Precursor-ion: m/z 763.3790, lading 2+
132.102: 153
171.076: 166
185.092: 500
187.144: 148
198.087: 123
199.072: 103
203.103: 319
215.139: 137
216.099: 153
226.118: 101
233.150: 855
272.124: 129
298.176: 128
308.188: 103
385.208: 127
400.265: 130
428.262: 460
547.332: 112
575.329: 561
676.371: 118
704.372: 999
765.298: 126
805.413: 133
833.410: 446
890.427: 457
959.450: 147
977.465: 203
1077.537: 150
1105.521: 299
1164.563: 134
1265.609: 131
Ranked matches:
  RSLAFEEGSQSTTI [very strong, 99%]
Modifications: none; Elemental formula: C64H104N18O25; Precursor error: +0.9 ppm; Share of listed intensity explained: 82%; Bonds covered: 9 of 13; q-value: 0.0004; Protein match: Serine-protein kinase ATM (ATM, Q13315); Position in protein: 1973-1986; Cleavage: one end was not made by the enzyme
Peak assignments:
b6	704.37
y2	233.15
b5	575.33
TT-H2O internal	185.09
b4	428.26
b8	890.43
b7	833.41
TT internal	203.10
b10	1105.52
b9	977.47
SQ internal	216.10
y1	132.10
a10	1077.54
b9-H2O	959.45
y2-H2O	215.14
a7	805.41
a4	400.27
SQ-H2O internal	198.09
a6	676.37
a5	547.33

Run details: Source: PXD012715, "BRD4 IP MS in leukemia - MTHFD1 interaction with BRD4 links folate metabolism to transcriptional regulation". The specimen is from Homo sapiens. The sample: strain: MV4-11; material: nuclear extract of leukemia cells; treatment: anti-BRD4 pull-down; extract: BRD4 immunopurification, on-bead digest. The enzyme used for digestion was trypsin. The measurements used Q Exactive as the mass spectrometer and HCD for fragmentation.